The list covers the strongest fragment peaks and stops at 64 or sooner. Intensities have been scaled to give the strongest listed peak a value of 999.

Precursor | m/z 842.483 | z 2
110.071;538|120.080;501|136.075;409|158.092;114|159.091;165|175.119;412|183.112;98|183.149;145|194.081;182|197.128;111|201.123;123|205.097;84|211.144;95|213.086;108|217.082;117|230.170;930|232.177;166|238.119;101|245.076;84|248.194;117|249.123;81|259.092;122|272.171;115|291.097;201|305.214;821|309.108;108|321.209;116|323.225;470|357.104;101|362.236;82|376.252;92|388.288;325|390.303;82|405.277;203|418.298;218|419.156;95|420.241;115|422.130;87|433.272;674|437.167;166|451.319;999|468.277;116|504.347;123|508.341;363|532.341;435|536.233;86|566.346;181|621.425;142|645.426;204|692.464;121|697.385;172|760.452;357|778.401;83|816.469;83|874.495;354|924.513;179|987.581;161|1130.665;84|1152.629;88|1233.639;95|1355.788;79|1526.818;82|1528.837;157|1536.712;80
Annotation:
451.319,y1 +K[+304.2071]
566.346,y2 +D
697.385,y3 +M
924.513,y5 +NL
1152.629,y7 +LD
433.272,b1 +[+304.2071]-Q
532.341,b2 +V
645.426,b3 +L
760.452,b4 +D
874.495,b5 +N
987.581,b6 +L
1233.639,b8 +MD
405.277,a1
504.347,a2
305.214,whole tag
Proposed peptides:
* [+304.2071]-QVLDNLMDK[+304.2071] (99%)
Elemental formula: C61[13C]14H128N14[15N]4O22S
Share of listed intensity explained: 37%
Bonds covered: 8 of 8
Taxon: Mus musculus
Residues whose order the peaks leave open: none

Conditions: The analysed material came from Mus musculus. Conditions of this sample: material: chondrocytes; extract: total protein (unenriched); fraction: 07. enzyme=trypsin. The instrument used was Orbitrap Fusion Lumos.